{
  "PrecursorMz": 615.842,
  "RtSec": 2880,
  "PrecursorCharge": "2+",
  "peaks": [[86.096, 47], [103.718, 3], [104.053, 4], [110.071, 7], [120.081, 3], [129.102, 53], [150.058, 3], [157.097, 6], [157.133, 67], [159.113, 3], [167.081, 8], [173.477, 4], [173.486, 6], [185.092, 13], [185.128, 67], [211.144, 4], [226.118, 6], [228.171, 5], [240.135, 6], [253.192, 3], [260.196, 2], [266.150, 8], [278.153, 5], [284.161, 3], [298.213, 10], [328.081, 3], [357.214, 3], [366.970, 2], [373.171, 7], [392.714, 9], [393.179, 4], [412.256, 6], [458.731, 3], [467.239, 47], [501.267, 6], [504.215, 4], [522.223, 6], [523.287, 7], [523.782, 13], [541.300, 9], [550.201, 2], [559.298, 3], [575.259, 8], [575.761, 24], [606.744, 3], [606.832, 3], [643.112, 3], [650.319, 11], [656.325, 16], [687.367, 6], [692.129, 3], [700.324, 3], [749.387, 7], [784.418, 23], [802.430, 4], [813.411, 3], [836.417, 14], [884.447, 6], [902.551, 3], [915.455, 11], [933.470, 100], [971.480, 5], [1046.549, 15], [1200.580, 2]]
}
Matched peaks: y1 = 150.058, y2 = 278.153, y3 = 393.179, y4 = 522.223, y5 = 650.319, y6 = 749.387, y7 = 836.417, y8 = 933.470, y8++ = 467.239, y9 = 1046.549, y9++ = 523.782, b2 = 185.128, b3 = 298.213, y4-H2O = 504.215, y8-H2O = 915.455, a2 = 157.133, precursor-H2O++ = 606.832, internal PS-CO = 157.097, internal PS-H2O = 167.081, internal PS = 185.092, internal LP = 211.144, internal VK = 228.171, internal PSV-H2O = 266.150, internal PSV = 284.161, internal VKE = 357.214, internal KED = 373.171, internal PSVK = 412.256, internal KEDK = 501.267, internal PSVKE = 541.300, internal PSVKED = 656.325, imm L/I = 86.096, imm M = 104.053
First choice: ALLPSVKEDKM
ID confidence: 99%
PTMs: none | Molecular formula: C54H95N13O17S | Explained intensity: 71% | Cleavages seen: 9 of 10 | Source protein: Exostosin-like 2 (EXTL2, Q9UBQ6) | Organism: Homo sapiens | Observed mass: 1229.669 Da | Residues whose order the peaks leave open: A1-L2

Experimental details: Origin (species): Homo sapiens. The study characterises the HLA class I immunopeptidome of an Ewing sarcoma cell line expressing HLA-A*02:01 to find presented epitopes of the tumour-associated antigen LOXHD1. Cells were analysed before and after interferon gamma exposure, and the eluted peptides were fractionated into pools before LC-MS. Data were acquired on peptides that had not been treated with a protease. Run on Orbitrap Fusion, fragmented with HCD.